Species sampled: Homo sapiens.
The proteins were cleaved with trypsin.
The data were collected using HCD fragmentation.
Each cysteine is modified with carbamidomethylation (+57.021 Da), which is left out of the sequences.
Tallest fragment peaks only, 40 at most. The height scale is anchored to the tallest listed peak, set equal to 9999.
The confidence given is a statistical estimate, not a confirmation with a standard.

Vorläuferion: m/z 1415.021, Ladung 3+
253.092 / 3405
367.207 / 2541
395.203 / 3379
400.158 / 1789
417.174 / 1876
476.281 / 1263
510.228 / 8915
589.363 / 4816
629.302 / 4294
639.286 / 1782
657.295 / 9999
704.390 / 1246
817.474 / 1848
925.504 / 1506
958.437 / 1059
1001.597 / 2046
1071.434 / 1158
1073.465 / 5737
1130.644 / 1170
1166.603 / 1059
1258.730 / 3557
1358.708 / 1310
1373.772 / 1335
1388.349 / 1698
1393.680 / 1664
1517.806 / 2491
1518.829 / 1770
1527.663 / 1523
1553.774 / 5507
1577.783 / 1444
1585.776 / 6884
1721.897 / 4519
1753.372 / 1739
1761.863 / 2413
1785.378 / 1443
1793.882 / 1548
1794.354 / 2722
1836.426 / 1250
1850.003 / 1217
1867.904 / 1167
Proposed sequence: GSIHDFPGFDPNQDAEALYTAM[Oxidation]KGFGSDKEAILDIITSR 0.90
Theoretical neutral mass: 4242.0216 Da
Bond coverage: 18 of 38
Source protein: Annexin A6 (ANXA6, P08133)
Protein's organism: Homo sapiens
Observed mass: 4242.041 Da
Residues whose order the peaks leave open: G1-H4, P7-F9, P11-D14, A15-L18, Y19-M22, G24-F25, G26-S27, A31-I32, I36-R39
Peak identities: int HD (253.092), a4 (367.207), b4 (395.203), int HDF (400.158), int DFPG (417.174), y4 (476.281), b5 (510.228), y5 (589.363), a6 (629.302), b6-H2O (639.286), b6 (657.295), y6 (704.390), y7 (817.474), y17 2+ (925.504), b9 (958.437), y9 (1001.597), b10 (1073.465), y10 (1130.644), y21 2+ (1166.603), y11 (1258.730), y25 2+ (1358.708), y12 (1373.772), precursor-CH4SO 3+ (1393.680), y14 (1517.806), b14 (1527.663), y29-CH4SO 2+ (1553.774), y29 2+ (1585.776), y16 (1721.897), y33-CH4SO 2+ (1761.863), y33 2+ (1793.882), y17 (1850.003)